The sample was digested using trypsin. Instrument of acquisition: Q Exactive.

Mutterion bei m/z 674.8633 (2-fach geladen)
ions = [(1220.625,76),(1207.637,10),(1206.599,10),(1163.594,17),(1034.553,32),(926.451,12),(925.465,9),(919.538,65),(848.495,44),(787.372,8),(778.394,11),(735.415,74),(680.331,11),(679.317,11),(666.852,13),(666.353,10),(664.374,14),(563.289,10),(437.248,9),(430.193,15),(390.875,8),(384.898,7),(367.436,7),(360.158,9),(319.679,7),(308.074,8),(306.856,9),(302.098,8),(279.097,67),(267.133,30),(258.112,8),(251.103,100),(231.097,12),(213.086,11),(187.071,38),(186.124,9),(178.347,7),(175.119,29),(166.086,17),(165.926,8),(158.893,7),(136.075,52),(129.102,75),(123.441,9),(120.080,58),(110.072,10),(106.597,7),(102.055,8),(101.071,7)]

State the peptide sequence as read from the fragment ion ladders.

Precursor m/z 674.8633, charge 2+, neutral mass 1347.712 Da.

y-ion series, C-terminus onward, starting at 19.018 (water plus a proton):
y1 175.119: +156.101 = R
y3 437.248: +262.129 = a gap that could be V + Y
y5 664.374: +227.126 = a gap that could be A + R, or L/I + N, or Q + V
y6 735.415: +71.041 = A
y7 848.495: +113.080 = L/I
y8 919.538: +71.043 = A
y9 1034.553: +115.015 = D
y10 1163.594: +129.041 = E
y11 1220.625: +57.031 = G
From the final y ion to the full peptide (MH+): 128.09 = K

b series read N-terminus first; origin at a proton (1.007):
b2 186.124: +185.117 = a gap that could be G + K
b4 430.193: +244.069 = a gap that could be D + E, or M(+15.99) + P

Putting the steps together: KGEDALA{227.126}{262.129}R. This is not a full sequence. L stands for leucine or isoleucine, which have the same mass.

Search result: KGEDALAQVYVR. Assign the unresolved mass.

The gap of 227.126 is QV, calculated 227.127.
The gap of 262.129 is YV, calculated 262.132.
The whole peptide comes to 1347.715 Da, against 1347.712 measured.

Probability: 99%
Fragment annotation: 1220.625 -> y11 | 735.415 -> y6 | 919.538 -> y8 | 136.075 -> immonium Y | 848.495 -> y7 | 187.071 -> int(GE) | 1034.553 -> y9 | 175.119 -> y1 | 1163.594 -> y10 | 430.193 -> b4 | 664.374 -> y5 | 666.852 -> parent-NH3^2+ isotope | 666.353 -> parent-NH3^2+ | 437.248 -> y3 | 186.124 -> b2 | 102.055 -> immonium E | 302.098 -> int(GED) | 101.071 -> immonium Q